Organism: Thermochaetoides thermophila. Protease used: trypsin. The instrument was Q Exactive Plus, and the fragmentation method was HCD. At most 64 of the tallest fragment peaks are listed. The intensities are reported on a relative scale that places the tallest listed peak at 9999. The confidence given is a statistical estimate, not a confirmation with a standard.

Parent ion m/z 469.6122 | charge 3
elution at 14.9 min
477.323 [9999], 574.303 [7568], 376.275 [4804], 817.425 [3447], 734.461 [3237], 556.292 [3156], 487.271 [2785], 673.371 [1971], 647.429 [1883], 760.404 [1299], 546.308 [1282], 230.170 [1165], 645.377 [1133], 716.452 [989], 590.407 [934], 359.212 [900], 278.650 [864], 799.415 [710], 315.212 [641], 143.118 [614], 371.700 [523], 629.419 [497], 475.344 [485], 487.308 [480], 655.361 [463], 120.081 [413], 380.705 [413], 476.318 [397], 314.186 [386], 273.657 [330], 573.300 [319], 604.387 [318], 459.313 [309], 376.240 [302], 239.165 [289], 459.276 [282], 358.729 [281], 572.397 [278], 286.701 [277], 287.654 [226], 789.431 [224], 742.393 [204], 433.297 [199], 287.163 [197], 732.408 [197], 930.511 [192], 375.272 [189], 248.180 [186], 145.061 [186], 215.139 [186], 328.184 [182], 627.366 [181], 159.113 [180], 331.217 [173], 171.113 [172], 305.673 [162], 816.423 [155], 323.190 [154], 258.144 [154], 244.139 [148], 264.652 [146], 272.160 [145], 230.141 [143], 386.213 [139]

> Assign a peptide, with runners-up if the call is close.
(tmt)-EQSVSGLTK(tmt)
Assignment confidence: 0.99

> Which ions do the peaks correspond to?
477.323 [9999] [y2], 574.303 [7568] [b3], 376.275 [4804] [y1], 817.425 [3447] [b6], 734.461 [3237] [y5], 556.292 [3156] [b3-H2O], 487.271 [2785] [b2], 673.371 [1971] [b4], 647.429 [1883] [y4], 760.404 [1299] [b5], 546.308 [1282] [a3], 230.170 [1165] [intact tag], 645.377 [1133] [a4], 716.452 [989] [y5-H2O], 590.407 [934] [y3], 359.212 [900] [b1], 278.650 [864] [n/a], 799.415 [710] [b6-H2O], 315.212 [641] [y4-H2O²⁺], 143.118 [614] [int(GL-CO)], 371.700 [523] [n/a], 629.419 [497] [y4-H2O], 475.344 [485] [n/a], 487.308 [480] [n/a], 655.361 [463] [b4-H2O], 120.081 [413] [n/a], 380.705 [413] [n/a], 476.318 [397] [n/a], 314.186 [386] [n/a], 273.657 [330] [n/a], 573.300 [319] [n/a], 604.387 [318] [n/a], 459.313 [309] [y2-H2O], 376.240 [302] [n/a], 239.165 [289] [y2²⁺], 459.276 [282] [a2], 358.729 [281] [y5-H2O²⁺], 572.397 [278] [y3-H2O], 286.701 [277] [y3-H2O²⁺], 287.654 [226] [n/a], 789.431 [224] [a6], 742.393 [204] [b5-H2O], 433.297 [199] [n/a], 287.163 [197] [n/a], 732.408 [197] [a5], 930.511 [192] [b7], 375.272 [189] [n/a], 248.180 [186] [n/a], 145.061 [186] [int(SG)], 215.139 [186] [int(LT)], 328.184 [182] [n/a], 627.366 [181] [n/a], 159.113 [180] [n/a], 331.217 [173] [a1], 171.113 [172] [int(GL)], 305.673 [162] [n/a], 816.423 [155] [n/a], 323.190 [154] [n/a], 258.144 [154] [int(SGL)], 244.139 [148] [n/a], 264.652 [146] [n/a], 272.160 [145] [int(GLT)], 230.141 [143] [n/a], 386.213 [139] [n/a]

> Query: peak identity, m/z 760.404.
m/z 760.404 corresponds to b5, i.e. the first 5 residues (EQSVS), charge 1+.